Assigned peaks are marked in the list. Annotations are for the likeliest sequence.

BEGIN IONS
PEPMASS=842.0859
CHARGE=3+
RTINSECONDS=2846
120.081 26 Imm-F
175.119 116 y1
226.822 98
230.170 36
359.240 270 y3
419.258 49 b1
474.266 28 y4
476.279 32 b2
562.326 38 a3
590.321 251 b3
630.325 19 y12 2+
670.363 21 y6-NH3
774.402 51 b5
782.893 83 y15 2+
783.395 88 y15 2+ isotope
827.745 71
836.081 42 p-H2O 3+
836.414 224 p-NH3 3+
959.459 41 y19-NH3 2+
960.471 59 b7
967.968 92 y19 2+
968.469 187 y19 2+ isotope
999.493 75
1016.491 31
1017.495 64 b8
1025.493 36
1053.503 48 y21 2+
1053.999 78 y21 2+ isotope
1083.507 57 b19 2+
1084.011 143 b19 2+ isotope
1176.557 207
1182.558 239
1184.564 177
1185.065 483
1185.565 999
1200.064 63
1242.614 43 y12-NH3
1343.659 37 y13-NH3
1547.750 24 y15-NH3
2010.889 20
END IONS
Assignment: [+304.2071]-NGNPSGEGFTSGVTNNGRDALR
Match confidence: 0.90
Modifications: a TMTpro tag on the N-terminus
Molecular formula: C97[13C]7H167N33[15N]2O38
Monoisotopic mass: 2523.2387 Da
Error: -1.1 ppm
Share of listed intensity explained: 47%
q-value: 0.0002

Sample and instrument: enzyme=trypsin. MS used: Orbitrap Fusion Lumos.